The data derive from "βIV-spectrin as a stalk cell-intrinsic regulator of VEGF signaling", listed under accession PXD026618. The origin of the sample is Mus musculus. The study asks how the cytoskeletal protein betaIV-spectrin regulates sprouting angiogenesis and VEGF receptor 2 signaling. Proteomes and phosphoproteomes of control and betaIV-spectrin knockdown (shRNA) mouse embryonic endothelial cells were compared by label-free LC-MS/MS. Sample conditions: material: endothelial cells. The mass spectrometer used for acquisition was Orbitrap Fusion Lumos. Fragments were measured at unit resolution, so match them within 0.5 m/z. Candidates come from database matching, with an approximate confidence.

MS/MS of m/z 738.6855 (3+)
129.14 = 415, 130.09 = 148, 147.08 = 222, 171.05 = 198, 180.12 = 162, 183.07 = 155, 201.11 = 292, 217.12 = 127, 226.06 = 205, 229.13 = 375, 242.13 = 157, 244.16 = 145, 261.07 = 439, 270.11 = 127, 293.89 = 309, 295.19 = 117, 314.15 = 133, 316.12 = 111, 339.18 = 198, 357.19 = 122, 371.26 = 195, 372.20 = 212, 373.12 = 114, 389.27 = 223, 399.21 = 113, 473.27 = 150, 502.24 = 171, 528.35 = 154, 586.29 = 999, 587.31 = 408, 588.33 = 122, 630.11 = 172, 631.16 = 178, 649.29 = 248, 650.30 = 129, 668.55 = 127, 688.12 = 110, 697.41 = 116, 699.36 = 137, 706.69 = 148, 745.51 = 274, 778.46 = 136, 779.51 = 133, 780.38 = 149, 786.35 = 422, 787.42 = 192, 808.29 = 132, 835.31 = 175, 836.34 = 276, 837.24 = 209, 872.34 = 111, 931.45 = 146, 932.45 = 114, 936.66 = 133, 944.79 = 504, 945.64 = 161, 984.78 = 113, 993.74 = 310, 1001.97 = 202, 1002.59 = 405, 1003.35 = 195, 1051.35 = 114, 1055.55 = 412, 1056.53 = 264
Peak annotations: 147.08 (y1) | 261.07 (y2) | 389.27 (y3) | 502.24 (y4) | 649.29 (y5) | 778.46 (y6) | 745.51 (y12^2) | 993.74 (y16^2) | 1051.35 (y17^2) | 229.13 (b2) | 316.12 (b3) | 129.14 (y1-18) | 244.16 (y2-17) | 371.26 (y3-18) | 372.20 (y3-17) | 944.79 (y16-98^2) | 1001.97 (y17-98^2) | 201.11 (a2) | 650.30 (y5 M+1)
Best hit: IDSEIS(+79.97)PKKDNEEFLQNK
Probability: 99%
Mods: phosphorylation on S6; Elemental formula: C92H149N24O37P; Precursor mass error: +4.2 ppm; Share of listed intensity explained: 35%; Bonds covered: 10 of 17; Protein match: ESF1 homolog (Esf1, Q3V1V3); Location: 151-168; Organism: Mus musculus; Observed mass: 2213.035 Da